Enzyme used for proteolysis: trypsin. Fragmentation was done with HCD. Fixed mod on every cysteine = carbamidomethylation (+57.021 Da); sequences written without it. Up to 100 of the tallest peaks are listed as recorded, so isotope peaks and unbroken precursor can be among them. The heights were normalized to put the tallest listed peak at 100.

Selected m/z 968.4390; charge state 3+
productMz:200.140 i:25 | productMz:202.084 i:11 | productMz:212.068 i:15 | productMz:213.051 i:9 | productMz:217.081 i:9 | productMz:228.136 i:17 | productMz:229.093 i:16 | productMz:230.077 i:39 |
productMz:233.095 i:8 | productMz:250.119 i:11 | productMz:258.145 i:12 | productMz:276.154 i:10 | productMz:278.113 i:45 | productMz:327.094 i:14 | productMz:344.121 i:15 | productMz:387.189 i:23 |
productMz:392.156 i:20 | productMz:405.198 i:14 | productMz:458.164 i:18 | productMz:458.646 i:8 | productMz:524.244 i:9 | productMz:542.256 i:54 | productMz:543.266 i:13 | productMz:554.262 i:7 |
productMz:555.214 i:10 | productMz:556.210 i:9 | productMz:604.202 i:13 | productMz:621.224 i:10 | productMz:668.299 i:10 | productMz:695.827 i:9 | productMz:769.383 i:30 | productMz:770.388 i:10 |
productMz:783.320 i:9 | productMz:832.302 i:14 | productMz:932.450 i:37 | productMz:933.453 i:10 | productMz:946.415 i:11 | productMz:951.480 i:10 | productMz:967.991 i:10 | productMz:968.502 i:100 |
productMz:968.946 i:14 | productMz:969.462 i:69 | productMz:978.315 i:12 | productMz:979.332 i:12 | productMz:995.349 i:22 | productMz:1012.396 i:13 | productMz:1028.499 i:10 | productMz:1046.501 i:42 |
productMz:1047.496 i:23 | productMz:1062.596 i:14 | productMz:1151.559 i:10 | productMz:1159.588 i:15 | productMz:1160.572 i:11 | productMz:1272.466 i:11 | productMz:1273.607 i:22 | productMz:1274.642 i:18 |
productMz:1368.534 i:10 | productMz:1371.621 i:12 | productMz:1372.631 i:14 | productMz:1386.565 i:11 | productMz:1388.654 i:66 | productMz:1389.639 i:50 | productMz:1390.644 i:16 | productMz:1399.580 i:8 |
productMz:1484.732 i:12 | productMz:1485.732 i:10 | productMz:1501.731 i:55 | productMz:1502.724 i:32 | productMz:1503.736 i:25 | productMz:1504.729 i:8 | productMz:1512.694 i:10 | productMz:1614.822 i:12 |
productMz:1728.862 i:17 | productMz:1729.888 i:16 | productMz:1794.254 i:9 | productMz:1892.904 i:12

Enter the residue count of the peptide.
Residue count: 23.

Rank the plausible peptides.
NDNNYNNYYNIIDNLNYNIHEEK
Match confidence: 0.99

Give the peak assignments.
{"276.154": "y2", "405.198": "y3", "542.256": "y4", "769.383": "y6", "932.450": "y7", "1046.501": "y8", "1159.588": "y9", "1273.607": "y10", "1388.654": "y11", "1501.731": "y12", "1614.822": "y13", "1728.862": "y14", "230.077": "b2", "344.121": "b3", "458.164": "b4", "621.224": "b5", "1012.396": "b8", "258.145": "y2-H2O", "387.189": "y3-H2O", "524.244": "y4-H2O", "1028.499": "y8-H2O", "1371.621": "y11-NH3", "1484.732": "y12-NH3", "212.068": "b2-H2O", "213.051": "b2-NH3", "327.094": "b3-NH3", "604.202": "b5-NH3", "832.302": "b7-NH3", "995.349": "b8-NH3", "1272.466": "b10-NH3", "202.084": "a2", "200.140": "int. NI-CO", "228.136": "int. NI", "229.093": "int. NN", "250.119": "int. NY-CO", "278.113": "int. NY", "392.156": "int. NNY", "554.262": "int. YYNI", "770.388": "y6 isotope", "933.453": "y7 isotope", "1047.496": "y8 isotope", "1372.631": "y11-NH3 isotope", "1485.732": "y12-NH3 isotope", "1502.724": "y12 isotope", "1503.736": "y12 2nd isotope", "1504.729": "y12 3rd isotope"}

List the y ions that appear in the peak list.
y2, y3, y4, y6, y7, y8, y9, y10, y11, y12, y13 and y14.

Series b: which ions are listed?
b2, b3, b4, b5 and b8.

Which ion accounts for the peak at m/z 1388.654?
The ion y11 accounts for m/z 1388.654: the last 11 residues (DNLNYNIHEEK), charge 1+.